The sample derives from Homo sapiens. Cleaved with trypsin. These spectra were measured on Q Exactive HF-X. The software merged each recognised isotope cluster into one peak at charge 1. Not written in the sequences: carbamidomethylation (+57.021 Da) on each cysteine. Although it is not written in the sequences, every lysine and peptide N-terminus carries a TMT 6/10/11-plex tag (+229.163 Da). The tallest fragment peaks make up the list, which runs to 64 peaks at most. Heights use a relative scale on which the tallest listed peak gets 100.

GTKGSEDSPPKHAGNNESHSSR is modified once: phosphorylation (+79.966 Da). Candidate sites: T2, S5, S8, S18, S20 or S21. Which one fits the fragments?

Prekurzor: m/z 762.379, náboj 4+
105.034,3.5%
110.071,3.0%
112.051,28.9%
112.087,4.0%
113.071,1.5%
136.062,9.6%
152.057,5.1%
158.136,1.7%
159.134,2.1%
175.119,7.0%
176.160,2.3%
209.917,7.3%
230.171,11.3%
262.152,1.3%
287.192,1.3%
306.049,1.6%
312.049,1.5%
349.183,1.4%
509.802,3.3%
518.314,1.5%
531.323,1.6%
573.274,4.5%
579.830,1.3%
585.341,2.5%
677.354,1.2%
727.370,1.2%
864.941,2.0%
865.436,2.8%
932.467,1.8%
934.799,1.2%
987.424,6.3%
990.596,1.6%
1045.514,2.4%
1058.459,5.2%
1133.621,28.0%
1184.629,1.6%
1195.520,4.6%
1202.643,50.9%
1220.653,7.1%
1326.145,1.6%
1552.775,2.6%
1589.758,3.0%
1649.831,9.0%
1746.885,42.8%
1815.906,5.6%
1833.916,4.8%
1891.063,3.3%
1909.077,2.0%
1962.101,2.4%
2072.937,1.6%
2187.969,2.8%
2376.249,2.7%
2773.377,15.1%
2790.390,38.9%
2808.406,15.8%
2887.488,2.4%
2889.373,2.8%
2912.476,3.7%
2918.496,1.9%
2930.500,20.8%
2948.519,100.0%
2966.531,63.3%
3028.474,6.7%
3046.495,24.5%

Take b6 2+ at 509.802 and b7 at 1133.621: this evidence fits S8 and not S5. b6 2+ at 509.802 and b7 at 1133.621 can be matched with the modification on S8, but not with it on T2. Fits S8, not S18: y9 at 987.424, y13 at 1649.831 and y14 at 1746.885. The location is S8: GTKGSEDS[Phospho]PPKHAGNNESHSSR.

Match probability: 99%
Assigned peaks: H immonium at 110.07 | R-NH3 immonium at 112.09 | y1 at 175.12 | cleaved tag at 230.17 | y2 at 262.15 | b1 at 287.19 | y3 at 349.18 | b6 2+ at 509.80 | y5 at 573.27 | y14-H2O 2+ at 864.94 | y14-NH3 2+ at 865.44 | y9 at 987.42 | y10 at 1058.46 | b7 at 1133.62 | y11 at 1195.52 | b8-H3PO4 at 1202.64 | y12 at 1552.78 | y13 at 1649.83 | y14 at 1746.89 | y15-H3PO4 at 1815.91 | b12-H3PO4 at 1891.06 | b13-H3PO4 at 1962.10 | b17-H3PO4 at 2376.25 | p at 3046.50